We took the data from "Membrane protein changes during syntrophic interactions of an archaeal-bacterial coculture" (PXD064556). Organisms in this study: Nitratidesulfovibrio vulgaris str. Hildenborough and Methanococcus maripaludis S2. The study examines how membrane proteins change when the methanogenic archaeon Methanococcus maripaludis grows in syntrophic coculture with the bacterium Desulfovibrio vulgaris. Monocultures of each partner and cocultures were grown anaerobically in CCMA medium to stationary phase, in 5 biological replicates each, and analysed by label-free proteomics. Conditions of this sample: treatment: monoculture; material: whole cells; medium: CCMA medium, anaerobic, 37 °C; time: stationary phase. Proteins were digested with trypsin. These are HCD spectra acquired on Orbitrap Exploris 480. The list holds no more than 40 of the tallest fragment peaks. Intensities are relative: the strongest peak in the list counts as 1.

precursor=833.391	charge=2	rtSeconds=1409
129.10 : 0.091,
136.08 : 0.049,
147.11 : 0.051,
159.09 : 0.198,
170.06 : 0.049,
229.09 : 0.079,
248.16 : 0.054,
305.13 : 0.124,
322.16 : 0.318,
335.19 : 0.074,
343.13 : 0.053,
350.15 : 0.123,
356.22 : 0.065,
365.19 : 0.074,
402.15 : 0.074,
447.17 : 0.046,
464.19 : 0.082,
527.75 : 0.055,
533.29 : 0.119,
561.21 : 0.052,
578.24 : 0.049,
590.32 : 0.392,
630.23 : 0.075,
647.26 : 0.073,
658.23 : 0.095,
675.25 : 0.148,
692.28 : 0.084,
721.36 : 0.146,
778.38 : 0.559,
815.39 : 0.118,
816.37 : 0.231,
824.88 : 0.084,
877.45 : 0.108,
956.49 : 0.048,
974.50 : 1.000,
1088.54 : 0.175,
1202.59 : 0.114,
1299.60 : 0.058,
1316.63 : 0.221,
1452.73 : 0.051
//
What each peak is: y1 +K at 147.11; y2 +T at 248.16; y3 +S at 335.19; y5 +PT at 533.29; y6 +G at 590.32; y7 +M at 721.36; y8 +G at 778.38; y9 +V at 877.45; y10 +P at 974.50; y11 +N at 1088.54; y12 +N at 1202.59; y13 +N at 1316.63; b2 +WY at 350.15; b3 +N at 464.19; b4 +N at 578.24; b5 +N at 692.28; y1-H2O at 129.10; y10-H2O at 956.49; y13-NH3 at 1299.60; b3-NH3 at 447.17; b4-NH3 at 561.21; b5-NH3 at 675.25; a2 at 322.16; prec-NH3++ at 824.88; NN internal at 229.09; NNN internal at 343.13; immonium Y at 136.08; immonium W at 159.09
Putative peptide: WYNNNPVGMGPTSTK (very strong)
Chemical formula: C73H108N20O23S | Intensity explained: 81% | Bond coverage: 12 of 14 | Protein's organism: Methanococcus maripaludis | Observed mass: 1664.767 Da | Order taken from the database: W1-Y2, P11-T12